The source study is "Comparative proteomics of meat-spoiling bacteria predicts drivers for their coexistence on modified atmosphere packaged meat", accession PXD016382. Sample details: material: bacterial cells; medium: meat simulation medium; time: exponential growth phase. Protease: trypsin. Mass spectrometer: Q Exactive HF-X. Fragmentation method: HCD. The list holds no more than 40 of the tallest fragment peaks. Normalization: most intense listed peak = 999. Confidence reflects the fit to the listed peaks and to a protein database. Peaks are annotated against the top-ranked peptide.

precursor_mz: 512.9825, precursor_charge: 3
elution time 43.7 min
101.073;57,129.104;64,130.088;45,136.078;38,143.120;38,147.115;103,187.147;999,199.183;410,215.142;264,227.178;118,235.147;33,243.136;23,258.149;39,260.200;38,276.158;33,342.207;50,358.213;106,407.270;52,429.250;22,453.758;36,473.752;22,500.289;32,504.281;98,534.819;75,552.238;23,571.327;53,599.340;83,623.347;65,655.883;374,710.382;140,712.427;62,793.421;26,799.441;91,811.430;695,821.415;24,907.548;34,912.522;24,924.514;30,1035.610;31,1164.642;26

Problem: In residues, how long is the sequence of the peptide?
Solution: It has 13 residues.

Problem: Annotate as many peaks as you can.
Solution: 147.12 is y1 | 276.16 is y2 | 534.82 is y9^2 | 599.34 is y10^2 | 655.88 is y11^2 | 712.43 is y12^2 | 227.18 is b2 | 907.55 is b8 | 129.10 is y1-18 | 130.09 is y1-17 | 258.15 is y2-18 | 199.18 is a2 | 101.07 is immonium Q

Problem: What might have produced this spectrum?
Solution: LILEGQRPLLQEK
Confidence: 0.99
Not ruled out: none found
Likely interfering peptide: TLTSSEFLK, 2+, precursor 513.29. Ions: 215.14 is b2 | 260.20 is y2 | 407.27 is y3 | 623.35 is y5 | 710.38 is y6 | 811.43 is y7 | 924.51 is y8